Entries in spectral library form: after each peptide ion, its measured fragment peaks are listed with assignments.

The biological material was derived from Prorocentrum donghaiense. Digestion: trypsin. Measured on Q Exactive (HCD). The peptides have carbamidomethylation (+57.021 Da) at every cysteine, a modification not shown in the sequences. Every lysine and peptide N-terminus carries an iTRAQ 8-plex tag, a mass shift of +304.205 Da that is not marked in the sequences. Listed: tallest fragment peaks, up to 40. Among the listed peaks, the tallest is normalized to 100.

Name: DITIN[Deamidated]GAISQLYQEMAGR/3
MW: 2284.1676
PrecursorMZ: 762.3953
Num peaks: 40
101.071 22 Imm-Q
105.066 12
112.087 8 Imm-R-NH3
136.076 40 Imm-Y
158.092 16 y1-NH3
175.118 23 y1
201.183 10
215.114 10 y2-NH3
216.097 42 internal SQ
229.118 13 internal IN[Deamidated]
232.140 25 y2
259.093 9
292.129 13 internal YQ
303.177 24 y3
311.172 8 internal ISQ-H2O
329.181 16 internal ISQ
365.222 15
420.236 76 b1
421.170 11 internal YQE
434.219 35 y4
451.314 9
460.252 16
533.321 45 b2
563.260 29 y5
616.357 35 b3-H2O
634.367 60 b3
674.289 11 y6-NH3
691.317 43 y6
729.434 9 b4-H2O
747.448 17 b4
854.381 81 y7
862.482 31 b5
919.499 60 b6
962.549 22 a7
963.537 8
967.464 35 y8
990.536 100 b7
1095.535 17 y9
1103.618 11 b8
1182.557 49 y10
Confidence: near certain

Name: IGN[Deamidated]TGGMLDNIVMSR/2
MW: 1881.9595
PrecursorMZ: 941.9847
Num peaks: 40
110.071 45
139.086 12
141.093 18
141.102 20
143.100 41
145.099 24
145.110 28
147.109 38
149.116 11
161.110 14
175.118 42 y1
201.183 58
203.184 21
205.190 12
219.193 34
221.193 13
304.226 16
305.209 41 tag ion
376.245 13
390.298 16 a1
418.293 100 b1
423.222 15
447.284 15
451.312 12
475.316 22 b2
487.768 14
492.258 12 y4
493.327 13
538.344 14
546.352 16
590.341 73 b3
674.413 20
719.385 83 y6
783.927 12
837.472 20
1192.579 15 y11
1293.630 82 y12
1408.649 17 y13
1465.673 46 y14
1578.753 36
Confidence: near certain